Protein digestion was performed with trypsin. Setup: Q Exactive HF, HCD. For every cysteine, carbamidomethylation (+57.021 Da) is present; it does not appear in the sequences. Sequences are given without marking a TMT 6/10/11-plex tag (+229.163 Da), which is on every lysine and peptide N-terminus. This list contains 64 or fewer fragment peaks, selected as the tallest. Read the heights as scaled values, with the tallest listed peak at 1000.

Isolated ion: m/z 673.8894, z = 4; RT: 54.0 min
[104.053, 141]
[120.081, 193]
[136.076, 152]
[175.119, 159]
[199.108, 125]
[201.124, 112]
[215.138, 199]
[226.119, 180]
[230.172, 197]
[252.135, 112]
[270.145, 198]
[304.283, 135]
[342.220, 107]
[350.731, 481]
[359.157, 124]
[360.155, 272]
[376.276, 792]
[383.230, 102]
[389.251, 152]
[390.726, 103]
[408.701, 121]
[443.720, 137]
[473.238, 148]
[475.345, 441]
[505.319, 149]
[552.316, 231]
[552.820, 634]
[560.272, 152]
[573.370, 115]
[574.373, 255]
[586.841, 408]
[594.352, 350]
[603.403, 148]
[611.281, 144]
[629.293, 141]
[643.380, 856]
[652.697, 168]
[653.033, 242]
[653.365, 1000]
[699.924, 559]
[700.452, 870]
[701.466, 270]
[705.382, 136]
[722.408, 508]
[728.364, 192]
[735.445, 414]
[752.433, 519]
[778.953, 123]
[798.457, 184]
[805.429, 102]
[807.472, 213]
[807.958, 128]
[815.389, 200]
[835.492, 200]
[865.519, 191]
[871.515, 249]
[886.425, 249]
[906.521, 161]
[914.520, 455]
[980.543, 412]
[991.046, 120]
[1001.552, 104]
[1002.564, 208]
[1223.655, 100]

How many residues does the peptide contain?
20 residues in total.

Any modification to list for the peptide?
No, none to report.

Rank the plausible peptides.
DKVQENLLASGVDLVTYITR (confidence 0.99)

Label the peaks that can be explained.
y1 = 175.119; y3 = 389.251; y4 = 552.316; y5 = 653.365; y6 = 752.433; y7 = 865.519; y8 = 980.543; y11 = 1223.655; b6++ = 586.841; b7++ = 643.380; b8++ = 699.924; b9++ = 735.445; b10++ = 778.953; b11++ = 807.472; b13++ = 914.520; b11-H2O++ = 798.457; internal-SGVD = 359.157; Imm-Y = 136.076; cleaved tag = 230.172